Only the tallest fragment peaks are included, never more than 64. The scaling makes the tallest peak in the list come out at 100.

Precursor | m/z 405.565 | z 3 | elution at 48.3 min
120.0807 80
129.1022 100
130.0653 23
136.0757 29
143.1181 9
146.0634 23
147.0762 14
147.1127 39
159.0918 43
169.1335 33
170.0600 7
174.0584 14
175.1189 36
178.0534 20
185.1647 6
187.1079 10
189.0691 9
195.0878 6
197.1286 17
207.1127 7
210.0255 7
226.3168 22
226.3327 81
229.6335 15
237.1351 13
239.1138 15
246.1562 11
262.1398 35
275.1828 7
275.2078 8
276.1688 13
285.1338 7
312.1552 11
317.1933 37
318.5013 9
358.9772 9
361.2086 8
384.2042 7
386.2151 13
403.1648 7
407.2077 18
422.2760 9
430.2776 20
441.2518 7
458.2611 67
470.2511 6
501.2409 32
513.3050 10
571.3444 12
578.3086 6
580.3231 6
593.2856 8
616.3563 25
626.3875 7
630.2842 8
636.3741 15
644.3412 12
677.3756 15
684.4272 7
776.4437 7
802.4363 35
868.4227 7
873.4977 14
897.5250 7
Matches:
#1 MGVDKIIPVDK: 0.99
Modified residues: none | Theoretical neutral mass: 1213.6740 Da | Explained intensity: 25% | Backbone bonds with an ion: 8 of 10 | Taxon: Rattus norvegicus | Order not shown by the fragments: M1-G2, V3-D4
Peak identities: 147.1127 (y1+), 262.1398 (y2+), 361.2086 (y3+), 458.2611 (y4+), 229.6335 (y4++), 571.3444 (y5+), 684.4272 (y6+), 189.0691 (b2+), 403.1648 (b4+), 644.3412 (b6+), 129.1022 (y1-H2O+)

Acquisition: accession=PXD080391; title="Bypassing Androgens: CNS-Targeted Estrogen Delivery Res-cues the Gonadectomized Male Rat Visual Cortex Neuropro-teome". Species sampled: Rattus norvegicus. Conditions of this sample: strain: Brown Norway; material: visual cortex; treatment: orchiectomy. Proteolysis was carried out with trypsin. MS instrument: Orbitrap Exploris 480.